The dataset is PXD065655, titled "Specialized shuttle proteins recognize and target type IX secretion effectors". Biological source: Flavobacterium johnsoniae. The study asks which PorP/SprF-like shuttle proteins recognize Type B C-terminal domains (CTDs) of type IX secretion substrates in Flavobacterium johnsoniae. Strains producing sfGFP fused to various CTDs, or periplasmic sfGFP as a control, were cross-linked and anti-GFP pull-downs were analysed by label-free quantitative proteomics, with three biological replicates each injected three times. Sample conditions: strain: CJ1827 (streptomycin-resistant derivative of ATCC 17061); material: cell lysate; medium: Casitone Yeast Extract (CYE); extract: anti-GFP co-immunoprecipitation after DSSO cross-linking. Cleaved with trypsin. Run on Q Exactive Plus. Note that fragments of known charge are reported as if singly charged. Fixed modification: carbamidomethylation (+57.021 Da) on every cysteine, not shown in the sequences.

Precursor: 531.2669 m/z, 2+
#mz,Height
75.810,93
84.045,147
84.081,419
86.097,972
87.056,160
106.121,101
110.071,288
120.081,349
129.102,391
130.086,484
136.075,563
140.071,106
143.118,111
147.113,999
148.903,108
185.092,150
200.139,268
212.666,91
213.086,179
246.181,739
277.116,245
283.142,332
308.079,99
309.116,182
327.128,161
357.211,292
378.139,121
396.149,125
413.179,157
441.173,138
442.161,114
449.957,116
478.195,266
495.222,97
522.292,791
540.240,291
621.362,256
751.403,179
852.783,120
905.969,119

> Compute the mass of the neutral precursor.
1060.519 Da, which is the difference m/z − 1.00728 multiplied by 2.

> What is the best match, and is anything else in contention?
(pyro)-QTNNVFEVK (99%)

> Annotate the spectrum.
  147.113 y(1)
  522.292 y(4)
  246.181 y(2)
  130.086 y(1)-17
  84.081 K-17 immonium
  129.102 y(1)-18
  120.081 F immonium
  357.211 y(3)-18
  540.240 b(5)
  621.362 y(5)
  277.116 int FE
  309.116 b(3)-18
  213.086 b(2)
  327.128 b(3)
  87.056 N immonium
  413.179 a(4)
  185.092 a(2)
  84.045 a(1)
  441.173 b(4)

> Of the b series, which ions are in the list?
b2, b3, b4 and b5.

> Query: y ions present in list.
y1, y2, y4 and y5.

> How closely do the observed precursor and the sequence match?
Calculated m/z: 531.2667; error: +0.3 ppm.

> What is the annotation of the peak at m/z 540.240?
mz=540.240; ion=b(5); description=the first 5 residues (QTNNV), charge 1+